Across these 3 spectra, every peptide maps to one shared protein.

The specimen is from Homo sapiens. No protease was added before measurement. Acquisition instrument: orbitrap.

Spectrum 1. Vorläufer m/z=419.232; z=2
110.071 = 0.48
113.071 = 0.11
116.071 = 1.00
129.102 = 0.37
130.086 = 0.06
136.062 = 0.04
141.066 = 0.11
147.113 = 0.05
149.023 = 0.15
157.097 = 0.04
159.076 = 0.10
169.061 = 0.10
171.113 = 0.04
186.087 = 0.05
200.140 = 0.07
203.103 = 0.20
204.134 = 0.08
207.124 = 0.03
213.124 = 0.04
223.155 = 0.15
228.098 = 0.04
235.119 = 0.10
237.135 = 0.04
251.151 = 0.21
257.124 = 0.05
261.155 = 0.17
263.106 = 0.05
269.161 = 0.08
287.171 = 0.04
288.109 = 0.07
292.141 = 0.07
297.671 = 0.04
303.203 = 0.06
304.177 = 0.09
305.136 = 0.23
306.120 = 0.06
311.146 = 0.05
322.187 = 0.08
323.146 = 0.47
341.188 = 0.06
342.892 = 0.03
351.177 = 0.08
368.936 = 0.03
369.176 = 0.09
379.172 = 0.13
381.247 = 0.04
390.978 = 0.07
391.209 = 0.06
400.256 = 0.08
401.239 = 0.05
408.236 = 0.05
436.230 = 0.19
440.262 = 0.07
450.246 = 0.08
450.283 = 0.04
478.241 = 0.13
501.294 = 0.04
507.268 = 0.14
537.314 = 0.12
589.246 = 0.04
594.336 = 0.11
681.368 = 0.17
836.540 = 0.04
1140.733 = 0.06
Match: GQHIAKSP
Confidence: very strong, 99%
Assigned peaks: 110.071 = Imm-H | 116.071 = y1 | 169.061 = b2-NH3 | 186.087 = b2 | 200.140 = int AK | 203.103 = y2 | 223.155 = int HI-CO | 251.151 = int HI | 269.161 = int AKS-H2O | 287.171 = int AKS | 305.136 = b3-H2O | 306.120 = b3-NH3 | 322.187 = int HIA | 323.146 = b3 | 400.256 = int IAKS | 408.236 = a4 | 436.230 = b4 | 450.246 = int QHIA | 450.283 = int HIAK | 507.268 = b5
Looks chimeric with: GTSGPHVGK (2+, m/z 420.22): 147.113 = y1 | 159.076 = b2 | 204.134 = y2 | 303.203 = y3 | 440.262 = y4 | 537.314 = y5 | 594.336 = y6 | 681.368 = y7

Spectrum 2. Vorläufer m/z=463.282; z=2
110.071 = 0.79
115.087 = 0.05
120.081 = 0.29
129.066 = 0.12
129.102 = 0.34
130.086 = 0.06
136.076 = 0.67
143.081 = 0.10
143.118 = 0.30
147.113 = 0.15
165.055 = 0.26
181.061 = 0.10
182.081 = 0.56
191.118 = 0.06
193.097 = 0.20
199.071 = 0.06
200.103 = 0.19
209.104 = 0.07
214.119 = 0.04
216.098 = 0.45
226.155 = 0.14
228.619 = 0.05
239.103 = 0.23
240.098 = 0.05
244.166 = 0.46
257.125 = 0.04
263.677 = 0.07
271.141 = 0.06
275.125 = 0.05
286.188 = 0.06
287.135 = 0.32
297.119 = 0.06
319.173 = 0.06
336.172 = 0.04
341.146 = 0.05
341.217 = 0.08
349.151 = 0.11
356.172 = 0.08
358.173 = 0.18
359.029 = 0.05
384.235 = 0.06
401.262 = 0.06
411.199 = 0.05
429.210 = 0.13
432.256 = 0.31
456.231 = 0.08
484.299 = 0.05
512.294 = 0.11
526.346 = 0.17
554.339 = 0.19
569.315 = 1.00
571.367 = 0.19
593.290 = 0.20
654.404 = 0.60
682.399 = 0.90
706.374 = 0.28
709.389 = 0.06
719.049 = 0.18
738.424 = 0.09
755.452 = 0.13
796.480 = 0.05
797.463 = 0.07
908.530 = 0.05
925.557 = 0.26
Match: AVGRGLQPK
Confidence: very strong, 99%
Assigned peaks: 129.102 = y1-H2O | 130.086 = y1-NH3 | 143.118 = a2 | 147.113 = y1 | 226.155 = y2-H2O | 244.166 = y2 | 384.235 = b4 | 526.346 = a6 | 554.339 = b6 | 654.404 = a7 | 682.399 = b7 | 738.424 = y7-NH3 | 755.452 = y7 | 925.557 = parent

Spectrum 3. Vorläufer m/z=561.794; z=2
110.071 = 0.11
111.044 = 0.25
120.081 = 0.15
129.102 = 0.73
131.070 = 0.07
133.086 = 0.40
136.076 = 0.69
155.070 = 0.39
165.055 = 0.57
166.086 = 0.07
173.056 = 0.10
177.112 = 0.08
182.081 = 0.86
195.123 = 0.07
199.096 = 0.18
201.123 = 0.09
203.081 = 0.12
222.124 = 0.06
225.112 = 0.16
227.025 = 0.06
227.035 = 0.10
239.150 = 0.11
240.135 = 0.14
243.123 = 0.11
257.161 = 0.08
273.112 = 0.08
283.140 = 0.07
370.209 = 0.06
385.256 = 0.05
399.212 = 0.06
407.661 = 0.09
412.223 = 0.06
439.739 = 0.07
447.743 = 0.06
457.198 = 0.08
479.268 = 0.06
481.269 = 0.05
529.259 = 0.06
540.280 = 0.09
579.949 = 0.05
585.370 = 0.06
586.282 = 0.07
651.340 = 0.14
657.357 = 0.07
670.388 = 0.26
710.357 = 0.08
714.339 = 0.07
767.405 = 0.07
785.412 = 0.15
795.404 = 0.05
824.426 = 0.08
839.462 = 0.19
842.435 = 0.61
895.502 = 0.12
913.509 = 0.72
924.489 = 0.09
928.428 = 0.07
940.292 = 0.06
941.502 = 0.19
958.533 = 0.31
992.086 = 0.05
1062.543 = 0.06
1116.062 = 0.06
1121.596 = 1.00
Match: KQKDLGDGVY
Confidence: very strong, 99%
Assigned peaks: 136.076 = Imm-Y | 182.081 = y1 | 239.150 = b2-H2O | 240.135 = b2-NH3 | 257.161 = b2 | 385.256 = b3 | 670.388 = b6 | 767.405 = b7-H2O | 785.412 = b7 | 824.426 = b8-H2O | 842.435 = b8 | 913.509 = a9 | 941.502 = b9

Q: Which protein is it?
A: Filamin-A (FLNA, P21333).